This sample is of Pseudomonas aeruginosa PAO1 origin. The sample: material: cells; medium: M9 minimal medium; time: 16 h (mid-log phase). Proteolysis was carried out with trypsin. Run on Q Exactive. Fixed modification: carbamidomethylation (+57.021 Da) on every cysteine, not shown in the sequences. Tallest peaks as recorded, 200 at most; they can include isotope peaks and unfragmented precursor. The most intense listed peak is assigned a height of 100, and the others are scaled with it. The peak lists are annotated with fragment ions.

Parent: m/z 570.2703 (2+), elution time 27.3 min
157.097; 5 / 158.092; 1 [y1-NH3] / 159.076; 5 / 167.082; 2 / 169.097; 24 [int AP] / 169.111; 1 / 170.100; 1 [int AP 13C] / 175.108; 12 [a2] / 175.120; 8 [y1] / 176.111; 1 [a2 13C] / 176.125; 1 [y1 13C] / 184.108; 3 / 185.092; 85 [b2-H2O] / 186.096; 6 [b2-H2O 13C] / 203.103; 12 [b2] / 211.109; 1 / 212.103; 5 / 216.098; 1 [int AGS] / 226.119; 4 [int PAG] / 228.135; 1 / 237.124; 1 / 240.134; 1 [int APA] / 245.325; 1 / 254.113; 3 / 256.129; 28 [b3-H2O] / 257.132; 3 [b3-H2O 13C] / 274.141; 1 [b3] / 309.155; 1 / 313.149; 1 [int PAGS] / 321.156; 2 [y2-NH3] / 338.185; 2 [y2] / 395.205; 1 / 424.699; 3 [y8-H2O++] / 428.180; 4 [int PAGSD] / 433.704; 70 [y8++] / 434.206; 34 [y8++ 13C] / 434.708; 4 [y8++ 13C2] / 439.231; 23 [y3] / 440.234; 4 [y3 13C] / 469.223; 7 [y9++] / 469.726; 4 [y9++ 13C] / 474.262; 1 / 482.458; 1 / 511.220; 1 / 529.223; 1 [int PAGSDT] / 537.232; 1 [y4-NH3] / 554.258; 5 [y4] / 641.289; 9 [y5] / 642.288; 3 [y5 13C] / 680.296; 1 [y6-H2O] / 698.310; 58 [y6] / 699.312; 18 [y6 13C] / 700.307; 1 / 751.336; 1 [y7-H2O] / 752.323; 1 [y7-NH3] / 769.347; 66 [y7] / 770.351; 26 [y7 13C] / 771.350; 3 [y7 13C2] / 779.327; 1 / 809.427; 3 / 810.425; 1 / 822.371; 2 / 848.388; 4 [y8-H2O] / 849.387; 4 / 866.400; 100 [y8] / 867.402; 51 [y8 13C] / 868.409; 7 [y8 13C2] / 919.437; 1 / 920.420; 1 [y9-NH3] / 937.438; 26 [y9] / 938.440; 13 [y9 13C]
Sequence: TTAPAGSDTYR
ID confidence: confident
Competing matches: none close
Chemical formula: C47H74N14O19
Error: +0.5 ppm
Intensity explained: 94%
Species: Pseudomonas aeruginosa
Observed mass: 1138.526 Da